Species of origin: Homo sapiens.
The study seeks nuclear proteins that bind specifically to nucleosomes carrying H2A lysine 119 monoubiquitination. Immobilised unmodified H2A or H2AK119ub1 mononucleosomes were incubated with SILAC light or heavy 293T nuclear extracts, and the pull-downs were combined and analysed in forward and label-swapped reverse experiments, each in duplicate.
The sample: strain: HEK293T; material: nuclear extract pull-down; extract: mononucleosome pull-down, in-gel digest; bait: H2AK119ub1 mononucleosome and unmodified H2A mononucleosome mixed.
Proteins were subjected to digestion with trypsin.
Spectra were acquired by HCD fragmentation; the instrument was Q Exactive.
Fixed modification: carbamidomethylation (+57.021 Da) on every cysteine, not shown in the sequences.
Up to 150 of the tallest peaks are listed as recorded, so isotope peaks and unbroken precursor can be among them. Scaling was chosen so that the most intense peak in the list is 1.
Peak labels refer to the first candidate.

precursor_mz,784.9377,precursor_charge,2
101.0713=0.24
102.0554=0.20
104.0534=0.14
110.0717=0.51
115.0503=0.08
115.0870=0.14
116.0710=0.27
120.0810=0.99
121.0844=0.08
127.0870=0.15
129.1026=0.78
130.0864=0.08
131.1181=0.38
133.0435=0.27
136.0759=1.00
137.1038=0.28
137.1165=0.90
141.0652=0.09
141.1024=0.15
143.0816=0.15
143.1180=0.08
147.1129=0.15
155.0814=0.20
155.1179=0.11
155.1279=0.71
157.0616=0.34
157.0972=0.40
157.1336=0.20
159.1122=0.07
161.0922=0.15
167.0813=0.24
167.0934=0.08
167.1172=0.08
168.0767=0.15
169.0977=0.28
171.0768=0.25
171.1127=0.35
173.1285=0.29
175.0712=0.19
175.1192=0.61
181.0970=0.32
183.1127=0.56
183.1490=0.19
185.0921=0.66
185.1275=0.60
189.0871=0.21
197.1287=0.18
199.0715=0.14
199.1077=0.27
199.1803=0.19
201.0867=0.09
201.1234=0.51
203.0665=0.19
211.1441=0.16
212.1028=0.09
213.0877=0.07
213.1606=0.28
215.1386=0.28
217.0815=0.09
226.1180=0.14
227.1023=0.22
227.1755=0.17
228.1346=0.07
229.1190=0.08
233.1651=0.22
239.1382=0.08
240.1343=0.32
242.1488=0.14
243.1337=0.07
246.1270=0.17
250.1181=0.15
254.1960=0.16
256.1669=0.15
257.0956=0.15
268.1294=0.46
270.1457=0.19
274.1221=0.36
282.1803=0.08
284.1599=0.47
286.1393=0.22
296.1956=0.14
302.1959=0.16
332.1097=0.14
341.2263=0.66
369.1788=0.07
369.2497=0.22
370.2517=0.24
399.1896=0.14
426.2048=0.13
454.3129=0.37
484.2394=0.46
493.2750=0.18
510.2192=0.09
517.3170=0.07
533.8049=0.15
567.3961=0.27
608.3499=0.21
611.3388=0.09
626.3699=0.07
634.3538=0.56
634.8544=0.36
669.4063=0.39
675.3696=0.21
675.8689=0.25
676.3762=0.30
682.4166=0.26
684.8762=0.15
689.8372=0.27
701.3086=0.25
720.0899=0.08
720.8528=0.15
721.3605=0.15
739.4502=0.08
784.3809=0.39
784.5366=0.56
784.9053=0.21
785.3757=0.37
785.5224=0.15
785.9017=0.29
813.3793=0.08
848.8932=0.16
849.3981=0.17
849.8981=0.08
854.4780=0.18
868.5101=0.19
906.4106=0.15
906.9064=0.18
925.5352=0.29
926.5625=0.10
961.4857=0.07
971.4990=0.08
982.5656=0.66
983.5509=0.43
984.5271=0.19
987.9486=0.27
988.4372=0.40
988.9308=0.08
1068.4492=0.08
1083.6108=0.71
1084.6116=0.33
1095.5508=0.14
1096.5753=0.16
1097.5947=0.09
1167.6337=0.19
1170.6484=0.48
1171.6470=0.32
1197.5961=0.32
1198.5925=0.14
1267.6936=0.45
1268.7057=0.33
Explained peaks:
155.1279,y1 +K[Label:13C(6)15N(2)]
254.1960,y2 +V
341.2263,y3 +S
454.3129,y4 +I
567.3961,y5 +I
682.4166,y6 +D
868.5101,y8 +SV
925.5352,y9 +G
982.5656,y10 +G
1083.6108,y11 +T
1170.6484,y12 +S
1267.6936,y13 +P
634.3538,y13^2+
684.8762,y14^2+ +T
201.1234,b2 +LS
137.1165,y1-18
533.8049,y11-17^2+
675.8689,y14-18^2+
183.1127,b2-18
284.1599,b3-18
173.1285,a2
268.1294,internal STP-18
286.1393,internal STP
634.8544,y13^2+ isotope
676.3762,y14-18^2+ isotope
1084.6116,y11 isotope
1171.6470,y12 isotope
1268.7057,y13 isotope
Candidates, best first: {"LSTPSTGGSVDIISVK[Label:13C(6)15N(2)]": 0.99}
Modified residues: a heavy SILAC label on K16
Calculated monoisotopic mass: 1567.8549 Da
Mass error: +3.8 ppm
Cleavages seen: 13 of 15
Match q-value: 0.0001
Protein match: Nucleosome-remodeling factor subunit BPTF (BPTF, Q12830)
Species: Homo sapiens
Precursor neutral mass: 1567.861 Da